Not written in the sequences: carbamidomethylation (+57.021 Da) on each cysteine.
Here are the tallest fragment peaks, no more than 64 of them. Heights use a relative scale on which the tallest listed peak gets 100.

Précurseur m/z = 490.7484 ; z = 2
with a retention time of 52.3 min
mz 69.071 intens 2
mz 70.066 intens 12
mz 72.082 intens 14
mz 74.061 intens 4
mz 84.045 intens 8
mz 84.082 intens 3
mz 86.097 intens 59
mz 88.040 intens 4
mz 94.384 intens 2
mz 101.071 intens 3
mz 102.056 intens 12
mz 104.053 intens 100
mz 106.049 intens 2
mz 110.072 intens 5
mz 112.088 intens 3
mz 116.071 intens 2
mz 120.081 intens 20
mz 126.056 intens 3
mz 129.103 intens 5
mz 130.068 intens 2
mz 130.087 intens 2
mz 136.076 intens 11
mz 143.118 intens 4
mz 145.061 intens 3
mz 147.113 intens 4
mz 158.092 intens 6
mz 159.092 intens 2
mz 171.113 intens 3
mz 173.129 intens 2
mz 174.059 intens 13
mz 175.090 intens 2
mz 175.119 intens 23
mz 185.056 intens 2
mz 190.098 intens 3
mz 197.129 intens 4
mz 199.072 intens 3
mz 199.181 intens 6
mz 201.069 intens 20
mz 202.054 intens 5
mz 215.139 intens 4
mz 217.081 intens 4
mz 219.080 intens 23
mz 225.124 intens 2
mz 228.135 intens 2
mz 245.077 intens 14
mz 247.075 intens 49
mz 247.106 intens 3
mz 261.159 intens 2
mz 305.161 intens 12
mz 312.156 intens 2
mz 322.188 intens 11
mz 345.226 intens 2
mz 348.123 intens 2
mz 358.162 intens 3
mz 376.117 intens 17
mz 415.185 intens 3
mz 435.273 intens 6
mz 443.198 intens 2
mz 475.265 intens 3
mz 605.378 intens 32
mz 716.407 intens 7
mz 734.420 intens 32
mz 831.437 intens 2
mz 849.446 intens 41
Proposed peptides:
* MDELGLFR (confidence 99%)
Modifications: none
Elemental formula: C43H69N11O13S
Error: +2.6 ppm
Explained intensity: 77%
Cleavages seen: 6 of 7
Neutral mass: 979.482 Da
Matched peaks:
ion	m/z
y1	175.119
y2	322.188
y3	435.273
y5	605.378
y6	734.420
y7	849.446
b2	247.075
b3	376.117
y1-NH3	158.092
y2-NH3	305.161
y4-NH3	475.265
y6-H2O	716.407
y7-H2O	831.437
a2	219.080
a3	348.123
internal-LG-CO	143.118
internal-LG	171.113
internal-DE-CO	217.081
internal-DE	245.077
internal-LF	261.159
internal-DEL	358.162
internal-DELG	415.185
E-H2O immonium	84.045
L/I immonium	86.097
D immonium	88.040
E immonium	102.056
M immonium	104.053
R-NH3 immonium	112.088
F immonium	120.081

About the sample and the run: Proteins were proteolysed with trypsin. Fragmentation mode: HCD.